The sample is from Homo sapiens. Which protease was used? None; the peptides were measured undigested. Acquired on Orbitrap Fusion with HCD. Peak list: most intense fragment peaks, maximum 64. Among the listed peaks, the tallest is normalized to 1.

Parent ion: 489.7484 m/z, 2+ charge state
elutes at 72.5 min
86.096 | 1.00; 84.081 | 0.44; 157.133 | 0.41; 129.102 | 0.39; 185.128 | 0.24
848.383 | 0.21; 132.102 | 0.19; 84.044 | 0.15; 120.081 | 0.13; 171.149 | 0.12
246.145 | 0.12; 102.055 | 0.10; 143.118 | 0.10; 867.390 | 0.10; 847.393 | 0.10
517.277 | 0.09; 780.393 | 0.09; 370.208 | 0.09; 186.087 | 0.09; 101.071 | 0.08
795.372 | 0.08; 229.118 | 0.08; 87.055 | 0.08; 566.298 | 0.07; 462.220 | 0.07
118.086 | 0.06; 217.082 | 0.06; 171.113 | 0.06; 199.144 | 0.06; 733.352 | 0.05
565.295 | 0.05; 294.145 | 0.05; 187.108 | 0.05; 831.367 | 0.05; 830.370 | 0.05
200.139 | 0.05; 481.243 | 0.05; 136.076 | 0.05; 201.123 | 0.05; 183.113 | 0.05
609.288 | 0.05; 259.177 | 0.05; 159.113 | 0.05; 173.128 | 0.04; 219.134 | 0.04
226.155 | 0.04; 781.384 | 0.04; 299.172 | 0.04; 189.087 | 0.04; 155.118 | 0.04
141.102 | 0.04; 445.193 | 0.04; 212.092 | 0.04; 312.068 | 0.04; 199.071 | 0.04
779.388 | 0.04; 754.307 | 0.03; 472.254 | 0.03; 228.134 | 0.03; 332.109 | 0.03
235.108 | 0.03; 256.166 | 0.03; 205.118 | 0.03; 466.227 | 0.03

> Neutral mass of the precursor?
977.482 Da, from (m/z − 1.00728) × 2.

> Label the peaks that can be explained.
84.04 E-H2O immonium; 86.10 L/I immonium; 87.06 N immonium; 101.07 Q immonium; 102.06 E immonium; 120.08 F immonium; 132.10 y1+; 143.12 LG-CO internal; 157.13 a2+; 171.11 LG internal; 185.13 b2+; 186.09 GQ internal; 189.09 SE-CO internal; 199.07 SE-H2O internal; 217.08 SE internal; 228.13 y2-H2O+; 229.12 y2-NH3+; 235.11 FS internal; 246.15 y2+; 299.17 LGQ internal; 370.21 b4+; 445.19 y4-NH3+; 462.22 y4+; 517.28 b5+; 609.29 y5+; 733.35 b7+; 830.37 b8-NH3+; 831.37 b8-NH3+ isotope; 847.39 b8+

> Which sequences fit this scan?
#1 ALGQFSENL (confident, 99%)

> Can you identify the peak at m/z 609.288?
mz=609.288; ion=y5+; description=the last 5 residues (FSENL), charge 1+

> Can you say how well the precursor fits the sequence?
The theoretical m/z is 489.7482, which gives an error of +0.4 ppm.

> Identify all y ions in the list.
y1, y2, y4 and y5.